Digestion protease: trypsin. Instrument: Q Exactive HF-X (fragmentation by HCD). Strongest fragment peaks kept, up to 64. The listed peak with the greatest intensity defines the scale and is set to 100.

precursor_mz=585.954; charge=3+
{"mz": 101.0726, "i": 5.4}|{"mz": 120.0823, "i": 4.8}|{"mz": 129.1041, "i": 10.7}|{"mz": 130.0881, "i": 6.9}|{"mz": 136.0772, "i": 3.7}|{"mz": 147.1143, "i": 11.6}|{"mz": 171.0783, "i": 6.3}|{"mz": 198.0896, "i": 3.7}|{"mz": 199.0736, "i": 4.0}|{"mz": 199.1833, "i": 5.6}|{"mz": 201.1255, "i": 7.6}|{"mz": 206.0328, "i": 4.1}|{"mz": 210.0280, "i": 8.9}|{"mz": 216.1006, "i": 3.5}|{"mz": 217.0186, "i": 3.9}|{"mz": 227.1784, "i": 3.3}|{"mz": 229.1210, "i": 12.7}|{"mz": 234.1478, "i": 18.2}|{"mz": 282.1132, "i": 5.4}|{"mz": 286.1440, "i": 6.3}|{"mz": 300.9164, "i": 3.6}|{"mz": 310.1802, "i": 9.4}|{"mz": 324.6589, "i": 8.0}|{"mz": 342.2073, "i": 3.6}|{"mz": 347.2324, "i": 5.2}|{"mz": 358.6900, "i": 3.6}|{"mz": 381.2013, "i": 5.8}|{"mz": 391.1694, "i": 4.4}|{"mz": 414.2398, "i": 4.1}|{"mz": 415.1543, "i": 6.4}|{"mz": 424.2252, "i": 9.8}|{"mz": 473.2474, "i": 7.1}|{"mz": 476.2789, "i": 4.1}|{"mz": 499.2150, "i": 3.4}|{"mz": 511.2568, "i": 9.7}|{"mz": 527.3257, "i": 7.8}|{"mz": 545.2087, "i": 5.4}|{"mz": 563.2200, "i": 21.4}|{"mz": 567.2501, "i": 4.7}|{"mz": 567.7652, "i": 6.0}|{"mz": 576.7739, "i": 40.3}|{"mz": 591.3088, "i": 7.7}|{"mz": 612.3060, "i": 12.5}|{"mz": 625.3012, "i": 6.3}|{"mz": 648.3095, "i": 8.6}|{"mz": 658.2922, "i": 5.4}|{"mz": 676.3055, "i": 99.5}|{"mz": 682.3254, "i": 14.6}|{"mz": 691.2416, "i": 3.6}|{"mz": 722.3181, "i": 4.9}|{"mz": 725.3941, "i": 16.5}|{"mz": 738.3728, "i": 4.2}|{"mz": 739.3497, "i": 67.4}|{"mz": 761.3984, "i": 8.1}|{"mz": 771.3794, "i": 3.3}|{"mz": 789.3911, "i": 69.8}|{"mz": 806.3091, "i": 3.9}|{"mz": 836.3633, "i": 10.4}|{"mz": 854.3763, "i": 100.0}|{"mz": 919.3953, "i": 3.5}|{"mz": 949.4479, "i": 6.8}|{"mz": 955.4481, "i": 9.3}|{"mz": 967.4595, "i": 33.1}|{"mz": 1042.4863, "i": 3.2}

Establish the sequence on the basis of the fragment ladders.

Neutral precursor mass: 1754.840 Da, from m/z 585.954 at charge 3+.

y ladder, starting at 19.018 for water plus a proton, read from the C-terminus:
y1 147.1143: +128.0965 = K
y2 310.1802: +163.0659 = Y
y3 424.2252: +114.0450 = N
y4 511.2568: +87.0316 = S
y5 625.3012: +114.0444 = N
y6 682.3254: +57.0242 = G
y7 739.3497: +57.0243 = G
y8 854.3763: +115.0266 = D
y9 967.4595: +113.0832 = L/I
The whole peptide (MH+) lies 788.39 above the last y ion, matching residues not identified by this step

b series, reading in from the N-terminus, initial value a proton (1.007):
b? 391.1694: +390.1621 = residues not identified by this step
b? 563.2200: +172.0506 = a gap, perhaps D + G
b? 676.3055: +113.0855 = L/I
b? 789.3911: +113.0856 = L/I

That gives <gap 390.1621><gap 172.0506>LLLDGGNSNYK; these steps do not settle the rest. Mass does not tell L from I, so L stands for either.

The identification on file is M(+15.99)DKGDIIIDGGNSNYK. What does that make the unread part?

The gap of 390.1621 is M(+15.99)DK, calculated 390.157.
The gap of 172.0506 is GD, calculated 172.048.
Peptide mass: 1754.815 Da (calculated).

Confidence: confident, 99%
What each peak is: 129.1041 y1-H2O | 130.0881 y1-NH3 | 136.0772 immonium Y | 147.1143 y1 | 199.0736 b2-CH4SO | 199.1833 II-CO internal | 201.1255 DI-CO internal | 227.1784 II internal | 229.1210 DI internal | 282.1132 b5 2+ | 286.1440 GDI internal | 310.1802 y2 | 342.2073 DII internal | 391.1694 b3 | 414.2398 KGDI internal | 424.2252 y3 | 511.2568 y4 | 545.2087 b5-H2O | 563.2200 b5 | 612.3060 b6-CH4SO | 625.3012 y5 | 648.3095 a6 | 658.2922 b6-H2O | 676.3055 b6 | 682.3254 y6 | 722.3181 y7-NH3 | 725.3941 b7-CH4SO | 739.3497 y7 | 761.3984 a7 | 771.3794 b7-H2O | 789.3911 b7 | 836.3633 y8-H2O | 854.3763 y8 | 949.4479 y9-H2O | 967.4595 y9
Probable co-eluting peptide: QSTDFDEISK [z=2] - 216.1006 b2 | 234.1478 y2 | 347.2324 y3 | 476.2789 y4 | 591.3088 y5 | 738.3728 y6